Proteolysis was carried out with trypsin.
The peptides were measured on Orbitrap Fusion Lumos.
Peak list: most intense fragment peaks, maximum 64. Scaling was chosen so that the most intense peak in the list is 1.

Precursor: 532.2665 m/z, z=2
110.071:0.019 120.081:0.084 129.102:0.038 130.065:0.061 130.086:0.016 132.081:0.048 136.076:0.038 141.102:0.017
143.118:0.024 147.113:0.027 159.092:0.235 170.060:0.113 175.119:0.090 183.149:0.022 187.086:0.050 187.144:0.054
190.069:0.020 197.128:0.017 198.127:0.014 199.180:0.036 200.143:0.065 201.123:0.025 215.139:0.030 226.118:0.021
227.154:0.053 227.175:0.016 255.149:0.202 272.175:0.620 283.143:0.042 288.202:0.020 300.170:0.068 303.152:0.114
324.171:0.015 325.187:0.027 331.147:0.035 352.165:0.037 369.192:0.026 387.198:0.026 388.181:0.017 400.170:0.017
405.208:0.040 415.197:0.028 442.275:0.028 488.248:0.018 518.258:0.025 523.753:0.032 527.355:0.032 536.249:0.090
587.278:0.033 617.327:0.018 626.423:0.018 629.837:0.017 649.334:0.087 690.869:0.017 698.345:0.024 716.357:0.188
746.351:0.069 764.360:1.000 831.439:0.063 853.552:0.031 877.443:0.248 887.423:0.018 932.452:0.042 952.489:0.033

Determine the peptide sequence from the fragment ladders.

With m/z 532.2665 and charge 2+, the precursor has a neutral mass of 1062.518 Da.

y ions, from the C-terminus, starting at water plus a proton (19.018):
y1 175.119: +156.101 = R
y3 405.208: +230.089 = possibly E + T, or M + V
y4 536.249: +131.041 = M
y5 649.334: +113.085 = L/I
y6 764.360: +115.026 = tentatively D
y7 877.443: +113.083 = L/I
From: last y ion; to: whole peptide (MH+); difference: 186.08 = W

b series, read from the N-terminus, starting from a proton (1.007):
b2 300.170: +299.163 = possibly L/I + W
b3 415.197: +115.027 = tentatively D

What the steps support is WL(115.027 Da)LM(230.089 Da)R; they leave the rest open. Mass does not tell L from I, so L stands for either.

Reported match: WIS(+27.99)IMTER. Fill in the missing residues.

S(+27.99) weighs 115.027, for the gap of 115.027.
TE weighs 230.090, for the gap of 230.089.
Whole peptide: calculated 1062.517 Da, measured 1062.518.

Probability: 90%
Peaks accounted for: y1 = 175.119 | y3 = 405.208 | y4 = 536.249 | y5 = 649.334 | y6 = 764.360 | y7 = 877.443 | b2 = 300.170 | b3 = 415.197 | y3-NH3 = 388.181 | y6-H2O = 746.351 | a2 = 272.175 | a3 = 387.198 | precursor-NH3^2 = 523.753 | Imm-W = 159.092